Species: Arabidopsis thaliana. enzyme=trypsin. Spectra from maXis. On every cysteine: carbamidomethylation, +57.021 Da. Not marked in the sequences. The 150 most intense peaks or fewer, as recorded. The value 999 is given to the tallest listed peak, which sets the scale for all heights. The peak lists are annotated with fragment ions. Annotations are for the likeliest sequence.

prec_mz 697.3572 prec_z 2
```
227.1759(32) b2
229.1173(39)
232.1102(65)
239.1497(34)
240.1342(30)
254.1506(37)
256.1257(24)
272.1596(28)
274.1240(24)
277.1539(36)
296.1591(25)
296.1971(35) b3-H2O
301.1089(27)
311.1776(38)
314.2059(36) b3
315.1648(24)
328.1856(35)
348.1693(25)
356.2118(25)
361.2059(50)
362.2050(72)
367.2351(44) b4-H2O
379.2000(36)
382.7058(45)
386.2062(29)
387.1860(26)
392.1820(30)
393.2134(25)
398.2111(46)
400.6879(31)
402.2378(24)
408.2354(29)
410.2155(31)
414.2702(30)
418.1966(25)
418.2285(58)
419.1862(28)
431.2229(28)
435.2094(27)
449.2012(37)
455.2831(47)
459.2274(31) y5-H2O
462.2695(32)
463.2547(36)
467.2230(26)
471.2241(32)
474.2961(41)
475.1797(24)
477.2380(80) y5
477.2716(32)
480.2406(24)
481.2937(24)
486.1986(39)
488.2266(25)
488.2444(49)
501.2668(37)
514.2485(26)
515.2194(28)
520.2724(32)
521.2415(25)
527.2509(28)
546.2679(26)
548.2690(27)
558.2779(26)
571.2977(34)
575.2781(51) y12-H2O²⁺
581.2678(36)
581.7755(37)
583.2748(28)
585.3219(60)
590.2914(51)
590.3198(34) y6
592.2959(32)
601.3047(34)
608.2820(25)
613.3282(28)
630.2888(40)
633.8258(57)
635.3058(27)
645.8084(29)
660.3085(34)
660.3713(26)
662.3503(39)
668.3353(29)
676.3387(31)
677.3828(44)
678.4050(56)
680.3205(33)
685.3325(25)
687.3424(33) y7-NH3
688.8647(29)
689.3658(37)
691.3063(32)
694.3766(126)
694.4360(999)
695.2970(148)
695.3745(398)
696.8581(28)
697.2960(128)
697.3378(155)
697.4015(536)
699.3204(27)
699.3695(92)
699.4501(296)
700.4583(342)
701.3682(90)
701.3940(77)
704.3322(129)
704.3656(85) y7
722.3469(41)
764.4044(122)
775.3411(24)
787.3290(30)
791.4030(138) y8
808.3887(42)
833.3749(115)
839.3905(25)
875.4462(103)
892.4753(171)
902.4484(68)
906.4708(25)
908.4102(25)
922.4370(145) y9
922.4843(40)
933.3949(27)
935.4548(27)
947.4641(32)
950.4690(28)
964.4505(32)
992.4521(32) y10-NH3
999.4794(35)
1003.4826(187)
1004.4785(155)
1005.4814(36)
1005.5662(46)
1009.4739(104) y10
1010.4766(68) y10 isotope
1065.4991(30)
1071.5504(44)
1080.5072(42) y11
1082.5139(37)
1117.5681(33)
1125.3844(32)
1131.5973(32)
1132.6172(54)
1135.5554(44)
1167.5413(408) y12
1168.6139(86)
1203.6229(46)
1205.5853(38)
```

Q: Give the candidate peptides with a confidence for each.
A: ILSASMSNIGSGTR
Probability correct: 0.99
Other contenders: none found

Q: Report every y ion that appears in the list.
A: y5, y6, y7, y8, y9, y10, y11 and y12.

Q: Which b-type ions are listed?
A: b2 and b3.

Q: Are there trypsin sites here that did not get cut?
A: Zero missed sites.

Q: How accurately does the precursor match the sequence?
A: The error is -2.3 ppm, given a calculated m/z of 697.3588.